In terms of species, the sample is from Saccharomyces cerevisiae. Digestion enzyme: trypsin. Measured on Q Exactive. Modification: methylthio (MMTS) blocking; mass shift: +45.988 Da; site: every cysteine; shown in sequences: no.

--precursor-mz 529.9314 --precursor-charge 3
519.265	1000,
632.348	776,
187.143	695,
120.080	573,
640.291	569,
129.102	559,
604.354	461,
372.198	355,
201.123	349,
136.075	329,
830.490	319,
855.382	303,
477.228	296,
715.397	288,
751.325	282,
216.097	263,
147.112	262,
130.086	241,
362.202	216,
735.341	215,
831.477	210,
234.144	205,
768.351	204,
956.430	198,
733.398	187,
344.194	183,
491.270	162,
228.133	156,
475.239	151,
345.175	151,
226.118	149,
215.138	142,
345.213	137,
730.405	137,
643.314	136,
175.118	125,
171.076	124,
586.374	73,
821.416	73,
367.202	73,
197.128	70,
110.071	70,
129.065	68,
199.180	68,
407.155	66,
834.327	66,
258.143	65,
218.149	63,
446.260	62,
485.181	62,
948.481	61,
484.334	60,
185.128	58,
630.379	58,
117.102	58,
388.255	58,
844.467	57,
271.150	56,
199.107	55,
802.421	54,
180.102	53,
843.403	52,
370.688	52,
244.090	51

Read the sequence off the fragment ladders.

The precursor's neutral mass is 1586.772 Da, given m/z 529.9314 and charge 3+.

y ions read from the C-terminal end; the starting point is water plus a proton (19.018):
y1 147.112: +128.094 = K
y2 234.144: +87.032 = S
y3 362.202: +128.058 = Q
y4 477.228: +115.026 = D
y5 640.291: +163.063 = Y
y6 768.351: +128.060 = Q
y7 855.382: +87.031 = S
y8 956.430: +101.048 = T
Delta mass, final y ion to intact peptide (MH+): 631.35 = residues left unassigned

b series, read from the N-terminus, starting from a proton (1.007):
b2 271.150: +270.143 = maybe N + R; order not shown
b3 372.198: +101.048 = T
b4 519.265: +147.067 = F
b5 632.348: +113.083 = L/I
b6 733.398: +101.050 = T
b8 948.481: +215.083 = maybe N + T, or Q + S; order not shown

What the steps support is (270.143 Da)TFLTSQYDQSK; they leave the rest open. Mass does not tell L from I, so L stands for either.

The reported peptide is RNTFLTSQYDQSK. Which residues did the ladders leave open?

270.143 Da is RN, whose residues add up to 270.144.
Peptide mass: 1586.769 Da (calculated).

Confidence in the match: firm
Marked peaks: 120.08: imm. F | 129.10: y1-H2O | 130.09: y1-NH3 | 136.08: imm. Y | 147.11: y1 | 187.14: int LT-CO | 197.13: int LT-H2O | 215.14: int LT | 216.10: int NT | 234.14: y2 | 244.09: int DQ | 271.15: b2 | 344.19: y3-H2O | 345.18: y3-NH3 | 362.20: y3 | 367.20: b6^2 | 372.20: b3 | 407.16: int QYD | 477.23: y4 | 491.27: a4 | 519.27: b4 | 604.35: a5 | 632.35: b5 | 640.29: y5 | 733.40: b6 | 751.33: y6-NH3 | 768.35: y6 | 802.42: b7-H2O | 855.38: y7 | 948.48: b8 | 956.43: y8